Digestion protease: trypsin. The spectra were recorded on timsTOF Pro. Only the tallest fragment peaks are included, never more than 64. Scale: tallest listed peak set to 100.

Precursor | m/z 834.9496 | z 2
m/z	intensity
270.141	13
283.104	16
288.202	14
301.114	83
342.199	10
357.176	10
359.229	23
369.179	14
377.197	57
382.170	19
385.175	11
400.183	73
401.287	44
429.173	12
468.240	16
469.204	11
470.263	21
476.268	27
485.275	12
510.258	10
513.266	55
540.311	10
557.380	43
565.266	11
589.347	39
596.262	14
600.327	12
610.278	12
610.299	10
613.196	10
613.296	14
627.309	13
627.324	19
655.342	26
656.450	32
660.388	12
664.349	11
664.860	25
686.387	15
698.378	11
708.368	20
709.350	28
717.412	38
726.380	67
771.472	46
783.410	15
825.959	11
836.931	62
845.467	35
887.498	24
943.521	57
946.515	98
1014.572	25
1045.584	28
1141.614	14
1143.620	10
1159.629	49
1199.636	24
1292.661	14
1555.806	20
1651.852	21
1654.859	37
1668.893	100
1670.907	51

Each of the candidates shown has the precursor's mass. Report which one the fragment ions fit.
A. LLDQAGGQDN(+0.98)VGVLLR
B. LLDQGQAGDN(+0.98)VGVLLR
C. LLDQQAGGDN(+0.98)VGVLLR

B, peptide LLDQGQAGDN(+0.98)VGVLLR. Matches among the b and y ions: 14 for A, 16 for B and 14 for C.

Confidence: near certain
Assignments:
m/z 288.202: y2 +LR
m/z 401.287: y3 +L
m/z 557.380: y5 +GV
m/z 656.450: y6 +V
m/z 771.472: y7 +N(+0.98)
m/z 943.521: y9 +GD
m/z 1014.572: y10 +A
m/z 1199.636: y12 +GQ
m/z 600.327: y12^2
m/z 664.349: y13^2 +Q
m/z 1555.806: y15 +LD
m/z 342.199: b3 +LLD
m/z 470.263: b4 +Q
m/z 655.342: b6 +GQ
m/z 726.380: b7 +A
m/z 783.410: b8 +G
m/z 510.258: b5-NH3
m/z 708.368: b7-H2O
m/z 709.350: b7-NH3
m/z 825.959: parent-H2O^2
m/z 1668.893: parent
m/z 301.114: DQG internal
m/z 357.176: LDQ internal
m/z 429.173: DQGQ internal